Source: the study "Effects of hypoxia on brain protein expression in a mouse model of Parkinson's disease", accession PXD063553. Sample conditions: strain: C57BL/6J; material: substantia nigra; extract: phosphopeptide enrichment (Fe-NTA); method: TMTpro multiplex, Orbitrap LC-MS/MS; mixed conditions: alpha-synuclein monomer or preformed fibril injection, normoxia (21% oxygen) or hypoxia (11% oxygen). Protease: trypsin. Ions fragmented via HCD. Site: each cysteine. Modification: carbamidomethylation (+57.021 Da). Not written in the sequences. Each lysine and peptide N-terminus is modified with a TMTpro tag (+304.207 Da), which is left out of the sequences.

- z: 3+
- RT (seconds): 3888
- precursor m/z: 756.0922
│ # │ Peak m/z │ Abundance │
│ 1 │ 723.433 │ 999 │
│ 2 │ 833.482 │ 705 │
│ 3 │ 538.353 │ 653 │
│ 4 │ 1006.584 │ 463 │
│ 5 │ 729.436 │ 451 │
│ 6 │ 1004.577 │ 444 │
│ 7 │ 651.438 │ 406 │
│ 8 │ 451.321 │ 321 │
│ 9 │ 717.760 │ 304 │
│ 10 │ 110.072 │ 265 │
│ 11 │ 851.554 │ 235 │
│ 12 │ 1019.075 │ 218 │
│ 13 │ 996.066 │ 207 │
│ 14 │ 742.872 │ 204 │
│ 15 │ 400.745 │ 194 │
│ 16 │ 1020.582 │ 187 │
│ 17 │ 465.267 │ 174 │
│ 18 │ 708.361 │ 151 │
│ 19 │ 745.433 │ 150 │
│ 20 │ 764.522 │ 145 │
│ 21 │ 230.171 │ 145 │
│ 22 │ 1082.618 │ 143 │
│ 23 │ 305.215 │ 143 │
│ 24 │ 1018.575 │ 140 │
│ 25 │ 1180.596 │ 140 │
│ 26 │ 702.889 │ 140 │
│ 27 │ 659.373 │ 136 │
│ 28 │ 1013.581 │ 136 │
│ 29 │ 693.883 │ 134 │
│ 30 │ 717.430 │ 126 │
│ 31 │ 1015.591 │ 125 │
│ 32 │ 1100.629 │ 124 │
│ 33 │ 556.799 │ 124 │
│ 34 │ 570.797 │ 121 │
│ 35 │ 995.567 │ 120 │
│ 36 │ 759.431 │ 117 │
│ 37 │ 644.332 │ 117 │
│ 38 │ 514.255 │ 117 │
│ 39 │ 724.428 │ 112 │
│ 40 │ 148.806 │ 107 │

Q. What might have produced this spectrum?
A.
1. RRNS[Phospho]ELFQSLISK 99%

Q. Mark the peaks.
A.
y1 451.321
y2 538.353
y3 651.438
y4 764.522
y5 851.554
b5++ 514.255
b6++ 570.797
b7++ 644.332
b8++ 708.361
b4-H3PO4++ 400.745
b5-H3PO4++ 465.267
b8-H3PO4++ 659.373
b9-H3PO4++ 702.889
b9-H2O++ 742.872
b10-H3PO4++ 759.431
prec-H3PO4+++ 723.433
whole tag 305.215